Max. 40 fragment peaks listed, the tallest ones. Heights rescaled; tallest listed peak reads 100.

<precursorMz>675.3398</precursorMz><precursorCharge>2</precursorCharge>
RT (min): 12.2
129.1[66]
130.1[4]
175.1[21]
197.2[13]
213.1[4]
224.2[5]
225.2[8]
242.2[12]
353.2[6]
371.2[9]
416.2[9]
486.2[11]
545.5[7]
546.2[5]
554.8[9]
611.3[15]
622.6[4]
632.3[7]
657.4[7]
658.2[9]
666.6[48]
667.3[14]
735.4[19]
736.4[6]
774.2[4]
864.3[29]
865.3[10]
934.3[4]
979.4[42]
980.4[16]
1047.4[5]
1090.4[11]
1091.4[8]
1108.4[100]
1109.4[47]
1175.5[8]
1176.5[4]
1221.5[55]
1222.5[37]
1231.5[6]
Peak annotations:
ion	m/z
y1	175.1
b2-H2O	224.2
b2-NH3	225.2
b2	242.2
b3-H2O	353.2
b3	371.2
y3	416.2
b4	486.2
y9++	554.8
y10++	611.3
y5	632.3
precursor-H2O++	666.6
precursor-NH3++	667.3
y6	735.4
y6 13C	736.4
y7	864.3
y7 13C	865.3
b8	934.3
y8	979.4
y8 13C	980.4
b9	1047.4
y9-H2O	1090.4
y9	1108.4
y9 13C	1109.4
b10	1175.5
b10 13C	1176.5
y10	1221.5
y10 13C	1222.5
Putative peptide: KLEDECSELKR
Estimated confidence: confident
Theoretical neutral mass: 1348.6657 Da; Precursor error: -0.5 ppm; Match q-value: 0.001; Protein: Myosin-7 (MYH7, P12883); Protein positions: 942-952; Stretches of unproven order: S7-E8

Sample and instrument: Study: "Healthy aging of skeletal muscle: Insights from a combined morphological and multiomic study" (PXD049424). Origin (species): Homo sapiens. The sample: material: skeletal muscle biopsy; clinical group: healthy (no neuromuscular disorder); extract: whole tissue protein lysate, tryptic digest. The digest was prepared with trypsin. The instrument was Orbitrap Fusion Lumos, and the fragmentation method was HCD. Fragment masses are of low resolution, good to about 0.5 m/z.